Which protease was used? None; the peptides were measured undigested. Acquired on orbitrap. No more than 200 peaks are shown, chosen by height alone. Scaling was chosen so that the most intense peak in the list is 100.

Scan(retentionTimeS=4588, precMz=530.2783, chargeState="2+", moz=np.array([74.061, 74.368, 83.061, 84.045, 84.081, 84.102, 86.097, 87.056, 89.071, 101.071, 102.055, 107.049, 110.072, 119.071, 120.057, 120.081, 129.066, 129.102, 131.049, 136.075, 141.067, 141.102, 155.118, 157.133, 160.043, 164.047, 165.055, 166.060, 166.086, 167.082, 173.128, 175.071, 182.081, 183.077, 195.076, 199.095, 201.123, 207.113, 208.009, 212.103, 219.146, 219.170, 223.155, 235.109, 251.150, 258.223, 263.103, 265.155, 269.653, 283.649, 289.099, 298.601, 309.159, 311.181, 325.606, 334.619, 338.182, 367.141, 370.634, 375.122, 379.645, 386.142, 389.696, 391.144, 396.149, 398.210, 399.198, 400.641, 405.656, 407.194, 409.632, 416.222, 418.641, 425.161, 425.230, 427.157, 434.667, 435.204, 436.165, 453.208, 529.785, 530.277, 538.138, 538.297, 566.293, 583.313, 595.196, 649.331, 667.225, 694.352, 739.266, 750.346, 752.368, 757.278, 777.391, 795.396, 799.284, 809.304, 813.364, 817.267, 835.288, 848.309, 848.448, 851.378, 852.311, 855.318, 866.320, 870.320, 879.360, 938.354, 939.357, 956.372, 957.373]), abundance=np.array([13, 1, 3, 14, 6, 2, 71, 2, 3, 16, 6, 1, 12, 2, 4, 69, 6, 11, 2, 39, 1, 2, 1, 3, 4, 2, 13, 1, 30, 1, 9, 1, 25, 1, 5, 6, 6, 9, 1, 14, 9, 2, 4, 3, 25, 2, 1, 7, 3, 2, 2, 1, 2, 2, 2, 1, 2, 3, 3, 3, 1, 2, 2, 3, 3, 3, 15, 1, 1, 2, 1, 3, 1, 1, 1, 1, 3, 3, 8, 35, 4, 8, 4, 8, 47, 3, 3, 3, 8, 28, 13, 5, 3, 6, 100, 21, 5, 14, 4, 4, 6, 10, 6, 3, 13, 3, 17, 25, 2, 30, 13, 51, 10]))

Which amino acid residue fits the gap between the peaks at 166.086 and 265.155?
The residue mass of valine (V) is 99.068, which matches the gap of 99.069.

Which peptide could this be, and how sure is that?
HLSDIQTVF - confident, 99%

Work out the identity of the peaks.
{"166.086": "y1", "265.155": "y2", "251.150": "b2", "338.182": "b3", "453.208": "b4", "566.293": "b5", "283.649": "b5 2+", "694.352": "b6", "795.396": "b7", "777.391": "b7-H2O", "223.155": "a2", "538.297": "a5", "530.277": "p 2+", "173.128": "int LS-CO", "201.123": "int LS", "74.061": "imm(T)", "84.045": "imm(Q-NH3)", "86.097": "imm(L/I)", "101.071": "imm(Q)", "110.072": "imm(H)", "120.081": "imm(F)"}

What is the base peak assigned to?
Peak at m/z 777.391, assigned b7-H2O: the first 7 residues (HLSDIQT), charge 1+ after loss of water.

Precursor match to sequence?
The computed m/z is 530.2771; the error is therefore +2.3 ppm.

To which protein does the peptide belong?
Semaphorin-3C (SEMA3C, Q99985), residues 341 to 349.

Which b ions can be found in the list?
b2, b3, b4, b5, b6 and b7.